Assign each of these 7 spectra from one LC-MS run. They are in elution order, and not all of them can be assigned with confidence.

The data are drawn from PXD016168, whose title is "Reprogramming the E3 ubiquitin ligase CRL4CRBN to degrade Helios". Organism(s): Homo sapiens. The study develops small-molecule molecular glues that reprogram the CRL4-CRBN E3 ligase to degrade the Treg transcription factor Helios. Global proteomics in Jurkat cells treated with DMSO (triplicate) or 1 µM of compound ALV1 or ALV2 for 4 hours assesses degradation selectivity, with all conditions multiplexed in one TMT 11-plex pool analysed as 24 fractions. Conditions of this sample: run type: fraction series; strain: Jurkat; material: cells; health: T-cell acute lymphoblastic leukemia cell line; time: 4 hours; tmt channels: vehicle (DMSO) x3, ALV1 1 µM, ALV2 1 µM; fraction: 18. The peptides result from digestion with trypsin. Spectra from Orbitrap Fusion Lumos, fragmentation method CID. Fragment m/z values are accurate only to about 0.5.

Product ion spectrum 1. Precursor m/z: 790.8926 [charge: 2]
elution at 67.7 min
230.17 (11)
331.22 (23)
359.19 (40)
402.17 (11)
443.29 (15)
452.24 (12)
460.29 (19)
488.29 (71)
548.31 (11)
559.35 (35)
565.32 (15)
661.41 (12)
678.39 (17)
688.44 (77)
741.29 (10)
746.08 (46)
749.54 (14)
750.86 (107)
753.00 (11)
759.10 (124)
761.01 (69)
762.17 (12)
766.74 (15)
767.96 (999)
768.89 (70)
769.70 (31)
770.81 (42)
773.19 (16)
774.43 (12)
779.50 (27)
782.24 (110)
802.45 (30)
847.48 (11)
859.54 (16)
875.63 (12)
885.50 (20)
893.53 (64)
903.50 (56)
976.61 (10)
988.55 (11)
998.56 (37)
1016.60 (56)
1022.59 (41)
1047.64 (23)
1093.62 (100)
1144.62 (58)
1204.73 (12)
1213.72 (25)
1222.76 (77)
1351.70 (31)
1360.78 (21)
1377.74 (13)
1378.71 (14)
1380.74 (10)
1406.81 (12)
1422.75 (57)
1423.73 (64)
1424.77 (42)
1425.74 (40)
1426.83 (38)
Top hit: [+229.1629]-EEAENTLQS[+27.9949]FR
Conf.: 70%
Peaks accounted for: 782.24 [precursor-H2O^2] | 1093.62 [y9] | 688.44 [b4] | 1222.76 [y10] | 488.29 [b2] | 893.53 [y7] | 1144.62 [b8] | 903.50 [b6] | 1016.60 [b7] | 1022.59 [y8] | 359.19 [b1] | 998.56 [b7-H2O] | 559.35 [b3] | 802.45 [b5] | 779.50 [y6] | 885.50 [b6-H2O] | 565.32 [y4]

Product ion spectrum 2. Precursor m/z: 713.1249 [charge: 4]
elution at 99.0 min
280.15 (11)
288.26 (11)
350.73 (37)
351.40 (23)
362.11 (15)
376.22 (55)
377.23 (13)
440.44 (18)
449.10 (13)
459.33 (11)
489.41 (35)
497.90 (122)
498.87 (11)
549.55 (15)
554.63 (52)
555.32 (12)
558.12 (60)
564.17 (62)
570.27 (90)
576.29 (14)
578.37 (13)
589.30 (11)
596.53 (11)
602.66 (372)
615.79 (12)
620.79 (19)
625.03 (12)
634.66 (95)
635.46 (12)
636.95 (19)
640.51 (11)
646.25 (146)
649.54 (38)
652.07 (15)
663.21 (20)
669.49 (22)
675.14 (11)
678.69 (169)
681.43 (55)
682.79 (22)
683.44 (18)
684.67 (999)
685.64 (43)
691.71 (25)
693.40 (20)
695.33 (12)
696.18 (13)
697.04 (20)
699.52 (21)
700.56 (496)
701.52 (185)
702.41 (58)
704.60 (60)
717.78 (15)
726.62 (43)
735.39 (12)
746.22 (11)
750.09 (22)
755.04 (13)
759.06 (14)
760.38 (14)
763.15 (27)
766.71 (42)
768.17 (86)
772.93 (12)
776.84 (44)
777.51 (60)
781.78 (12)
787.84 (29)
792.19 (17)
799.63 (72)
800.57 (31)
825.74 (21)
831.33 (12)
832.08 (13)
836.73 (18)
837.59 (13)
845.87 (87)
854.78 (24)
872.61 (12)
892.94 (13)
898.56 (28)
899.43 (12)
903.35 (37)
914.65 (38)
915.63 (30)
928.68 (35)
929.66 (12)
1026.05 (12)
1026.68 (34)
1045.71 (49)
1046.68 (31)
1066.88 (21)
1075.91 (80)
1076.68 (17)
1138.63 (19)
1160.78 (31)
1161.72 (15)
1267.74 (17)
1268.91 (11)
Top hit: [+229.1629]-K[+229.1629]YEDIC[+57.0215]PSTHN[+0.9840]MDVPNIK[+229.1629]
Conf.: 90%
Chemical formula: C116[13C]12H204N27[15N]3O38S2
Peaks accounted for: 684.67 [b13^3] | 700.56 [y4] | 602.66 [b11^3] | 701.52 [y4 isotope] | 646.25 [b12^3] | 497.90 [b4^2] | 634.66 [b6^2] | 845.87 [b10^2] | 768.17 [b9-H2O^2] | 799.63 [y5] | 1045.71 [y7] | 726.62 [b8^2] | 649.54 [y9^2] | 914.65 [y6] | 928.68 [y14^2] | 489.41 [y2] | 800.57 [y5 isotope] | 1160.78 [y8] | 1046.68 [y7 isotope] | 1161.72 [y8 isotope]

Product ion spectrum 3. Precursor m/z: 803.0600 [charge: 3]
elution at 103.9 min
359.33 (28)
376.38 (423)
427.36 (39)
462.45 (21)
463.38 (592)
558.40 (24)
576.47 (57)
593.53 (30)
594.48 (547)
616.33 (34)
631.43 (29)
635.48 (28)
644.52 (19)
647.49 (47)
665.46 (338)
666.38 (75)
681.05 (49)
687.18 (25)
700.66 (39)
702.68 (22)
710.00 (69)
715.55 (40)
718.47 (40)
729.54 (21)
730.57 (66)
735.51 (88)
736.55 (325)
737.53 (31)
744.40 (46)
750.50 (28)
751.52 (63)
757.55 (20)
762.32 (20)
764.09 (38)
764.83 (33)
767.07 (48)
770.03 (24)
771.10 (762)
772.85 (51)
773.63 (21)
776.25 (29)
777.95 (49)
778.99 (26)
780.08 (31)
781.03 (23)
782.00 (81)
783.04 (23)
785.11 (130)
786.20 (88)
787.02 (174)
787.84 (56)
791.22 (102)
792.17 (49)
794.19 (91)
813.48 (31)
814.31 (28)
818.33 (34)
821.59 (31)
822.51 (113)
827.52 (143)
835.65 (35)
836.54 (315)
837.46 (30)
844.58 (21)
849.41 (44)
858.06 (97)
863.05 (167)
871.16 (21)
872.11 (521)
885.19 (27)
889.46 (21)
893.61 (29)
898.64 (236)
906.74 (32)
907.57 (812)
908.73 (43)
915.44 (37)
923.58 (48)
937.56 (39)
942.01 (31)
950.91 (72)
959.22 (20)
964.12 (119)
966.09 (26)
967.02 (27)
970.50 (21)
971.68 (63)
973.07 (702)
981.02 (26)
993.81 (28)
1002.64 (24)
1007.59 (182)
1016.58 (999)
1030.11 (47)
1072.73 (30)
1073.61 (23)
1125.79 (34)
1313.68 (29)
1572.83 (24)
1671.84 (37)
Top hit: ATGEADVEFVTHEDAVAAMSK[+229.1629]
Conf.: 99%
Chemical formula: C100[13C]4H164N25[15N]O37S
Peaks accounted for: 1016.58 [b20^2] | 907.57 [b18^2] | 973.07 [b19^2] | 463.38 [y2] | 594.48 [y3] | 872.11 [b17^2] | 376.38 [y1] | 665.46 [y4] | 736.55 [y5] | 836.54 [b16^2] | 898.64 [b18-H2O^2] | 1007.59 [b20-H2O^2] | 787.02 [b15^2] | 863.05 [b17-H2O^2] | 827.52 [b16-H2O^2] | 964.12 [b19-H2O^2] | 735.51 [y12-H2O^2] | 666.38 [y4 isotope] | 751.52 [b14^2] | 576.47 [y3-H2O] | 647.49 [y4-H2O] | 718.47 [y5-H2O] | 1671.84 [b16] | 835.65 [y6] | 906.74 [y7] | 737.53 [y5 isotope] | 1572.83 [b15] | 644.52 [b7]

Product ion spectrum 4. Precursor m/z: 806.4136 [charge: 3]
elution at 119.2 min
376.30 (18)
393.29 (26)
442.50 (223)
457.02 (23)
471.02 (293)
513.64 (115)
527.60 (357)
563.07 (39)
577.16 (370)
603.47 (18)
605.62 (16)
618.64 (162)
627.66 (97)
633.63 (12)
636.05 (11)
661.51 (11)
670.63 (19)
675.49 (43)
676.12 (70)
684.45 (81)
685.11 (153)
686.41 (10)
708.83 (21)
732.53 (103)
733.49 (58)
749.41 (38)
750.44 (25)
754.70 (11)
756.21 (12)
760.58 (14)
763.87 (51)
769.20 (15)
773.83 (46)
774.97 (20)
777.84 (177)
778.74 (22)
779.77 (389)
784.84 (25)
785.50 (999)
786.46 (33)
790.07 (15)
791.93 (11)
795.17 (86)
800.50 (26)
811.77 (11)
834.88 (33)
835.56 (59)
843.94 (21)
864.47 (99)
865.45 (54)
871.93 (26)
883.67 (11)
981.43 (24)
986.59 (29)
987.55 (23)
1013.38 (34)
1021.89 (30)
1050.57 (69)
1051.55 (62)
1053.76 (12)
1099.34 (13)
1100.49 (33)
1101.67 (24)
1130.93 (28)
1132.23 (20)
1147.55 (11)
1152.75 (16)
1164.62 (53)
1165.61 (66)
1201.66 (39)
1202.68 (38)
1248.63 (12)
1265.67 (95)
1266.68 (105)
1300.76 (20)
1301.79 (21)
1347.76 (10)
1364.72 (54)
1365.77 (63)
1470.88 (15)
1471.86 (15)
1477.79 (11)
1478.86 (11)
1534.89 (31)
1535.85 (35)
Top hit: [+229.1629]-YPIEHGIITNWDD[-18.0106]M[+15.9949]EK[+229.1629]
Conf.: 65%
Other candidates: [+229.1629]-YPIEHGIITNWD[-18.0106]DM[+15.9949]EK[+229.1629] - 15%; [+229.1629]-YPIEHGIITNWDDM[+15.9949]E[-18.0106]K[+229.1629] - 5%
Peaks accounted for, taking the likeliest candidate: 577.16 [b8^2] | 777.84 [b11^2] | 618.64 [b9-H2O^2] | 732.53 [b4] | 864.47 [y5] | 627.66 [b9^2] | 1265.67 [y8] | 684.45 [b10^2] | 1050.57 [y6] | 733.49 [b4 isotope] | 865.45 [y5 isotope] | 1164.62 [y7] | 749.41 [y4] | 393.29 [b1] | 1152.75 [b8]

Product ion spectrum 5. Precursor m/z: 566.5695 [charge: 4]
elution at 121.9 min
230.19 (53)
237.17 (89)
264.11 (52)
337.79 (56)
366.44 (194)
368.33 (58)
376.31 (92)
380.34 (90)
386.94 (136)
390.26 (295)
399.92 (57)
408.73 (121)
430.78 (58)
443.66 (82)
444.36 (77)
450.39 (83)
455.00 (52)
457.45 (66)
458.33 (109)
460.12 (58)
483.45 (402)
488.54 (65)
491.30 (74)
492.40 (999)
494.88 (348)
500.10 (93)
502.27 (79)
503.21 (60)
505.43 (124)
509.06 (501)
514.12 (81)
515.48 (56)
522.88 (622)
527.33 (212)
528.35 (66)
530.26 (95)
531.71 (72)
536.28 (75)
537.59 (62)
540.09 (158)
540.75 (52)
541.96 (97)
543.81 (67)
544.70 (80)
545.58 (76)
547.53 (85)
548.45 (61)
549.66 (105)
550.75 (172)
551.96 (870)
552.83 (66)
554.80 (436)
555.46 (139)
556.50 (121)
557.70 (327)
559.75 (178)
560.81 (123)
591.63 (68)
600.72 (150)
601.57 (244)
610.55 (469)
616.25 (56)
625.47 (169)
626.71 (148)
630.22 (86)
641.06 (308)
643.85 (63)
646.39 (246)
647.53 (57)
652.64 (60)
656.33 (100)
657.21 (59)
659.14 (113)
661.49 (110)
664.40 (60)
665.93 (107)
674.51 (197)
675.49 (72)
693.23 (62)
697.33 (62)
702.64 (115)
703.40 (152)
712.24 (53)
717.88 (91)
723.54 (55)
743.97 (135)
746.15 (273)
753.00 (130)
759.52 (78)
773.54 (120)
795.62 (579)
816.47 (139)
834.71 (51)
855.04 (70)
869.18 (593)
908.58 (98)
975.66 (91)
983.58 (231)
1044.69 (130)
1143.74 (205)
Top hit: [+229.1629]-YVAT[-18.0106]LGVEVHPLVFHTNR
Conf.: 60%
Peaks accounted for: 492.40 [b2 or y8^2] | 551.96 [y9-H2O^2] | 522.88 [b8^2] | 869.18 [b14^2] | 795.62 [b13^2] | 610.55 [y10^2] | 483.45 [y12^3] | 641.06 [b10^2] | 390.26 [y3] | 746.15 [b12^2] | 646.39 [b4] | 601.57 [y10-H2O^2] | 983.58 [y8] | 527.33 [y4] | 1143.74 [b9] | 674.51 [y5] | 816.47 [b6] | 753.00 [y13^2] | 1044.69 [b8] | 773.54 [y6] | 656.33 [y5-H2O] | 759.52 [b5] | 675.49 [y5 isotope] | 528.35 [y4 isotope] | 647.53 [b4 isotope] | 337.79 [y5^2]

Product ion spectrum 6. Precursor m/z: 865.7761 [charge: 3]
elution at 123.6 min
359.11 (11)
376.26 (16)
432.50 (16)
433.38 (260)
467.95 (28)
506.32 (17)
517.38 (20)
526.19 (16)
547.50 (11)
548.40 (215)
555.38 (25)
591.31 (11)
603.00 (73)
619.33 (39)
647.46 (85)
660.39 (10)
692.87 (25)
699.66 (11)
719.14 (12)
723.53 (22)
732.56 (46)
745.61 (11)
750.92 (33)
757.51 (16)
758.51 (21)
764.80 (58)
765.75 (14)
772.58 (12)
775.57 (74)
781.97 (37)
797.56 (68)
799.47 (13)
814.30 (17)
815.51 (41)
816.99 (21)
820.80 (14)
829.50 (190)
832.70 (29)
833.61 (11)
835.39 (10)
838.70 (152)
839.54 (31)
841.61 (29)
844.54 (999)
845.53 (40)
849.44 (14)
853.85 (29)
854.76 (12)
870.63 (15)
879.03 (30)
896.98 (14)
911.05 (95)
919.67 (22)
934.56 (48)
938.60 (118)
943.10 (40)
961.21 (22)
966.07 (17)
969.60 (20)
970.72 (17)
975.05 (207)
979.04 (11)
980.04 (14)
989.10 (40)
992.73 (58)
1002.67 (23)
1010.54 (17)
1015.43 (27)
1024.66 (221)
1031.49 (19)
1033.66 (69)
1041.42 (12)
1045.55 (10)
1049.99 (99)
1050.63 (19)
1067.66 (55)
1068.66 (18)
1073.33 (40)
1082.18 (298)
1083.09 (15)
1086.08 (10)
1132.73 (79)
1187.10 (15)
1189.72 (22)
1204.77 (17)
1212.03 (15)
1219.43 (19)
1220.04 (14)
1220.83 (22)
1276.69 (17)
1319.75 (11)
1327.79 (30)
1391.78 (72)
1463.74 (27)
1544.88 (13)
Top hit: [+229.1629]-EM[+15.9949]IPFAVVGSDHEYQVN[+0.9840]GK[+229.1629]
Conf.: 99%
Chemical formula: C110[13C]8H181N25[15N]2O36S
Peaks accounted for: 1082.18 [b17^2] | 433.38 [y2] | 1024.66 [b16^2] | 548.40 [y3] | 975.05 [b15^2] | 829.50 [b13^2] | 938.60 [y6] | 911.05 [b14^2] | 647.46 [y4] | 1132.73 [b8] | 775.57 [y5] | 603.00 [y8^2] | 1391.78 [b11] | 1033.66 [b7] | 1067.66 [y7] | 934.56 [b6] | 732.56 [y11^2] | 989.10 [y16^2] | 619.33 [b3] | 781.97 [y12^2] | 1463.74 [y11] | 723.53 [y11-H2O^2] | 1189.72 [b9] | 758.51 [y5-NH3] | 1068.66 [y7 isotope] | 1319.75 [y9]

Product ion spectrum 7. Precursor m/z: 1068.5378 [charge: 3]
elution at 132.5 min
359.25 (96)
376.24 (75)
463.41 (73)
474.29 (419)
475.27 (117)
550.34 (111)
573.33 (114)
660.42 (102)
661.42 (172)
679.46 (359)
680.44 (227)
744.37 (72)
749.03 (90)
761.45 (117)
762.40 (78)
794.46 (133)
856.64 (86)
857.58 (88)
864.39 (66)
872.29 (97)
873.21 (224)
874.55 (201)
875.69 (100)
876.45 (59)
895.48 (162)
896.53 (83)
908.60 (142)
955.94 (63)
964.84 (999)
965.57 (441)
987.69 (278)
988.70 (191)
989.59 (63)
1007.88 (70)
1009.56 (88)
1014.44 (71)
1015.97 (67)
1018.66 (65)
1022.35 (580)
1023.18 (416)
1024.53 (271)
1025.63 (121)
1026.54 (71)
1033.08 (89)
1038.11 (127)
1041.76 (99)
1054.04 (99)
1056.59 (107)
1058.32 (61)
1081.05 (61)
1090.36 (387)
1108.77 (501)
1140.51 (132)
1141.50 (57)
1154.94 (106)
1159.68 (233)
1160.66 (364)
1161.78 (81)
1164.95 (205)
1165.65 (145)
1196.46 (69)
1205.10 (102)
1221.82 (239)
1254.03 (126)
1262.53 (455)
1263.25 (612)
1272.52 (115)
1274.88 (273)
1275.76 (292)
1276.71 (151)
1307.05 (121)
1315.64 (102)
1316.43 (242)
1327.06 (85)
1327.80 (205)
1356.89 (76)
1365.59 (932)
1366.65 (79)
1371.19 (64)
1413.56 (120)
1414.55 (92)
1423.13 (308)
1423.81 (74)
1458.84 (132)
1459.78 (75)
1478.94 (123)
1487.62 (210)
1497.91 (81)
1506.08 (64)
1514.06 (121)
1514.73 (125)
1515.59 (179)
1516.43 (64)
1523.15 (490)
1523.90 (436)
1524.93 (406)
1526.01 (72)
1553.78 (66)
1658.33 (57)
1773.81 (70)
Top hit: [+229.1629]-EDVSTLIGDDLASC[+57.0215]K[+229.1629]DETDESSK[+229.1629] picked at isotope +2
Conf.: 99%
Chemical formula: C124[13C]12H224N29[15N]3O53S
Peaks accounted for: 964.84 [y13^2] | 1022.35 [y14^2] | 1262.53 [b19^2] | 474.29 [b2] | 679.46 [y4] | 987.69 [b7] | 1024.53 [y7] | 1159.68 [b9] | 1164.95 [y17^2] | 874.55 [b6] | 988.70 [b7 isotope] | 661.42 [y4-H2O] | 895.48 [y6] | 794.46 [y5] | 1458.84 [b12] | 1478.94 [y9-H2O] | 1025.63 [y7 isotope] | 475.27 [b2 isotope] | 761.45 [b5] | 573.33 [b3] | 550.34 [y3] | 660.42 [b4] | 1315.64 [y20^2] | 875.69 [b6 isotope] | 359.25 [b1] | 749.03 [y9^2] | 1327.06 [b20^2] | 896.53 [y6 isotope] | 376.24 [y1] | 1459.78 [b12 isotope] | 463.41 [y2]